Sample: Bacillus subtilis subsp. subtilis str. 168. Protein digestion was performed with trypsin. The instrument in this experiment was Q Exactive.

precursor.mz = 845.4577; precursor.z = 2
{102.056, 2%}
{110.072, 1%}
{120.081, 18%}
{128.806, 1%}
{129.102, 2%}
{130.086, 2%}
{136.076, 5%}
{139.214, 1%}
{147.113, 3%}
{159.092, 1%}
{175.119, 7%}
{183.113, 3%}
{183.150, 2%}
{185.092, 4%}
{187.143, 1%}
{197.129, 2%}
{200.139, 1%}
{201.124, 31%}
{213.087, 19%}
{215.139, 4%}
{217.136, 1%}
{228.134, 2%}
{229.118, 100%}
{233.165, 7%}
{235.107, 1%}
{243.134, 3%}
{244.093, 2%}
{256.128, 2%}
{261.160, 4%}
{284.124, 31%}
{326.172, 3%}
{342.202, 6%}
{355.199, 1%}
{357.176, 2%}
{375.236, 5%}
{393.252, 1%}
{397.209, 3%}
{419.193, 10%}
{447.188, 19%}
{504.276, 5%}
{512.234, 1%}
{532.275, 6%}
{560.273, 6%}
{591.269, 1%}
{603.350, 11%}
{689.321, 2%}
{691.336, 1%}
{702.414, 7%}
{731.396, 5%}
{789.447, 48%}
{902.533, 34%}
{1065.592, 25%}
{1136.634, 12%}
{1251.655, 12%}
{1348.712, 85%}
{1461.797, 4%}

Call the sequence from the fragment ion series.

The neutral mass is 1688.901 Da for the 2+ precursor at m/z 845.4577.

y ladder, starting at 19.018 for water plus a proton, read from the C-terminus:
y1 175.119: +156.101 = R
y3 375.236: +200.117 = possibly L/I + S, or T + V
y4 504.276: +129.040 = E
y5 603.350: +99.074 = V
y6 702.414: +99.064 = V
y7 789.447: +87.033 = S
y8 902.533: +113.086 = L/I
y9 1065.592: +163.059 = Y
y10 1136.634: +71.042 = A
y11 1251.655: +115.021 = D
y12 1348.712: +97.057 = P
y13 1461.797: +113.085 = L/I
From the last y ion to the intact peptide (MH+): 228.11 = possibly D + L/I, or E + V, or M + P

Reading the b ions from the N-terminus, with a proton (1.007) as the start:
b2 229.118: +228.111 = possibly D + L/I, or E + V, or M + P
b3 342.202: +113.084 = L/I

Putting the steps together: [228.111]LPDAYLSVVE[200.117]R. This is not a full sequence. L = Leu or Ile.

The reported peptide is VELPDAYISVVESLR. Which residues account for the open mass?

228.111: VE, 228.111 by calculation
200.117: SL, 200.116 by calculation
Its calculated mass is 1688.899 Da, and the precursor gives 1688.901.

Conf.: 99%
Explained peaks:
102.056,imm E
136.076,imm Y
175.119,y1
185.092,PD-CO internal
201.124,a2
213.087,PD internal
215.139,EL-CO internal
229.118,b2
235.107,AY internal
243.134,EL internal
284.124,PDA internal
326.172,LPD internal
342.202,b3
375.236,y3
397.209,LPDA internal
447.188,PDAY internal
504.276,y4
560.273,PDAYI internal
603.350,y5
702.414,y6
731.396,y13(2+)
789.447,y7
902.533,y8
1065.592,y9
1136.634,y10
1251.655,y11
1348.712,y12
1461.797,y13